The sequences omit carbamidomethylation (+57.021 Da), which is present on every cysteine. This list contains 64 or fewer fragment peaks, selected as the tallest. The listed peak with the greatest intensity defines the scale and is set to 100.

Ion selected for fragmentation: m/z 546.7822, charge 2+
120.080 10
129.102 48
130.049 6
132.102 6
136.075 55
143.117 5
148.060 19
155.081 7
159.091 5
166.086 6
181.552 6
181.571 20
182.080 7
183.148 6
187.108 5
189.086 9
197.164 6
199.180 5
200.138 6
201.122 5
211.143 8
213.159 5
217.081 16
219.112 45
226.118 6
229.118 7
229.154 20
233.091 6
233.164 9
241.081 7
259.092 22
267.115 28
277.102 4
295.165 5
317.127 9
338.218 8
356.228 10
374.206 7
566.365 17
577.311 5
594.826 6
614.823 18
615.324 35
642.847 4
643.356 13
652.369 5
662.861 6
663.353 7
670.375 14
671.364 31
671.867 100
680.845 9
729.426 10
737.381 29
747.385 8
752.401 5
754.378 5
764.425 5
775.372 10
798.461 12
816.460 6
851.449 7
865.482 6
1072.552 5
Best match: KNLPIYSEE (prob. 0.99)
PTMs: none | Chemical formula: C49H77N11O17 | Calculated monoisotopic mass: 1091.5499 Da | Precursor error: -0.0 ppm | Cleavages seen: 5 of 8 | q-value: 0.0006 | Protein's organism: Homo sapiens | Neutral mass: 1091.550 Da | Order taken from the database: K1-L3, P4-I5
Fragment ions: 130.05 (y1-H2O), 136.08 (imm. Y), 148.06 (y1), 226.12 (b2-NH3), 259.09 (y2-H2O), 277.10 (y2), 338.22 (b3-H2O), 356.23 (b3), 374.21 (int. PIY), 566.37 (b5), 729.43 (b6), 816.46 (b7)

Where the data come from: Material from Homo sapiens was analysed. Digestion of the proteins employed chymotrypsin. Fragment spectra were generated by HCD and measured on Orbitrap Eclipse.